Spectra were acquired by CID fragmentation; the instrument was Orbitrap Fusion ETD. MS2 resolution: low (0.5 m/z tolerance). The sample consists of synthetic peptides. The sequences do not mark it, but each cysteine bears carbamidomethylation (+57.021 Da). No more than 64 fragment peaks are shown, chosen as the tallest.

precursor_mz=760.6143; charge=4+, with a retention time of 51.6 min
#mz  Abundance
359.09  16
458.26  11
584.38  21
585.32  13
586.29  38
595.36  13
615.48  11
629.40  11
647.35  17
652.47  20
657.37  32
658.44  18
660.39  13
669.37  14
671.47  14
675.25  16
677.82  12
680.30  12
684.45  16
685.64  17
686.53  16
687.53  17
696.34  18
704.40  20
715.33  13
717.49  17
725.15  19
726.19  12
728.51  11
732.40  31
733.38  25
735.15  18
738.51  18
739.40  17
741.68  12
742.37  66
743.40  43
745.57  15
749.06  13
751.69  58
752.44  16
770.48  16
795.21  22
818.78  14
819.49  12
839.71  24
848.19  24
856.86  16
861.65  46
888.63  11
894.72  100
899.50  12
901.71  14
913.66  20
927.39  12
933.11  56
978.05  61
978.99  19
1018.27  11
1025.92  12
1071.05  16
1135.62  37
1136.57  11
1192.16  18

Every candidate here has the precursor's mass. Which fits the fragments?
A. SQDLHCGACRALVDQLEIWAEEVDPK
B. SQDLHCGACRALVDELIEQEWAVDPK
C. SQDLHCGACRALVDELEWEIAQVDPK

C; SQDLHCGACRALVDELEWEIAQVDPK.

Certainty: 99%
Fragment annotation:
y3 359.09
y4 458.26
y5 586.29
y6 657.37
y6 M+1 658.44
b13²⁺ 735.15
y7 770.48
b15²⁺ 856.86
b22³⁺ 861.65
b23³⁺ 894.72
y8 899.50
b16²⁺ 913.66
b24³⁺ 933.11
b17²⁺ 978.05
b18²⁺ 1071.05
b19²⁺ 1135.62
b20²⁺ 1192.16